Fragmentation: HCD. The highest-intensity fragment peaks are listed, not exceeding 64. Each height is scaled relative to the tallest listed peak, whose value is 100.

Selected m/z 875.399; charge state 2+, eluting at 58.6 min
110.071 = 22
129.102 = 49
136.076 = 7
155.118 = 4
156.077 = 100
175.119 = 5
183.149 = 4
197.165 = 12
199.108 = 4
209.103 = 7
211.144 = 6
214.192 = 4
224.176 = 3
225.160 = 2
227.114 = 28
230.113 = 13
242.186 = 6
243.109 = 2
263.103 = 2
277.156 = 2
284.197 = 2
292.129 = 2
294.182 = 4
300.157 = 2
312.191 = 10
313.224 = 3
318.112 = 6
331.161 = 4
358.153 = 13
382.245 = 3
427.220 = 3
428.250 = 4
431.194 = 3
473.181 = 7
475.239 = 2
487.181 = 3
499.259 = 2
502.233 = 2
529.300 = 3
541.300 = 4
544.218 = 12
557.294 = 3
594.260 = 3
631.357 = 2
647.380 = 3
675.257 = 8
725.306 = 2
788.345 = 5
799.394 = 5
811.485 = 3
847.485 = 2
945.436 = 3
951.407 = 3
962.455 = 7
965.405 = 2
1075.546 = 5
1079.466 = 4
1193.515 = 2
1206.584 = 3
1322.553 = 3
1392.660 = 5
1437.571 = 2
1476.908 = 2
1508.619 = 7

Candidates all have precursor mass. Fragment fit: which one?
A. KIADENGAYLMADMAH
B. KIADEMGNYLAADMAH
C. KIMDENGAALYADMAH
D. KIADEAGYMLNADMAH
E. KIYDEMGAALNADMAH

A: KIADENGAYLMADMAH. The number of matched b and y ions is 22 for A, 15 for B, 11 for C, 15 for D and 9 for E.

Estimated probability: 99%
Peak assignments: 156.08 y1, 227.11 y2, 358.15 y3, 473.18 y4, 544.22 y5, 675.26 y6, 788.35 y7, 951.41 y8, 1079.47 y10, 1193.52 y11, 1322.55 y12, 1437.57 y13, 1508.62 y14, 242.19 b2, 313.22 b3, 428.25 b4, 557.29 b5, 799.39 b8, 962.46 b9, 1075.55 b10, 1206.58 b11, 1392.66 b13, 209.10 y2-18, 224.18 b2-18, 225.16 b2-17, 945.44 b9-17, 214.19 a2, 529.30 a5, 243.11 internal NGA, 277.16 internal YL, 292.13 internal GAY, 300.16 internal IAD, 318.11 internal MAD, 431.19 internal LMAD, 110.07 H immonium, 136.08 Y immonium